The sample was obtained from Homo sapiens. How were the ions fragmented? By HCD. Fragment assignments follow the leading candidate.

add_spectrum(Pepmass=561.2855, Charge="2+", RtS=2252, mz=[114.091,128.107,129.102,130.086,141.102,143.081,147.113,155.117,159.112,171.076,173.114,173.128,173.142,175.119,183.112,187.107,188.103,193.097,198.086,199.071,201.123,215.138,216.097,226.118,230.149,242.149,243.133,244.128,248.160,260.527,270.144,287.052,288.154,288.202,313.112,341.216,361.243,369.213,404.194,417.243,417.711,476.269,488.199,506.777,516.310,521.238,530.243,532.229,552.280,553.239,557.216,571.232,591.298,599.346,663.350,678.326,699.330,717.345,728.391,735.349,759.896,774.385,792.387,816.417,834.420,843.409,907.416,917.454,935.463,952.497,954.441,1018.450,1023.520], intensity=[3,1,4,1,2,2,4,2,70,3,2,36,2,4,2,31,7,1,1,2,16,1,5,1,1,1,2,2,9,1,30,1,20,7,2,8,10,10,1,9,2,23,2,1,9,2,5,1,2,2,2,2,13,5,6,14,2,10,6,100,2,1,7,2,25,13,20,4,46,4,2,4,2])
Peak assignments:
m/z 129.102: y1-H2O
m/z 130.086: y1-NH3
m/z 147.113: y1
m/z 159.112: a2
m/z 173.128: VT-CO internal
m/z 183.112: VT-H2O internal
m/z 187.107: b2
m/z 201.123: VT internal
m/z 215.138: LT internal
m/z 226.118: VGS-H2O internal
m/z 230.149: y2-H2O
m/z 244.128: VGS internal
m/z 248.160: y2
m/z 270.144: b3-H2O
m/z 288.154: b3
m/z 361.243: y3
m/z 369.213: b4-H2O
m/z 417.711: y8^2
m/z 476.269: y4
m/z 552.280: precursor-H2O^2
m/z 591.298: y5
m/z 678.326: y6
m/z 717.345: y7-H2O
m/z 735.349: y7
m/z 834.420: y8
m/z 917.454: y9-H2O
m/z 935.463: y9
Hits:
- SVTVGSN(+0.98)DLTK, very strong
Mods: deamidation on N7; Theoretical neutral mass: 1120.5612 Da; Explained intensity: 74%; Organism: Homo sapiens; Neutral mass: 1120.556 Da; Order taken from the database: S1-V2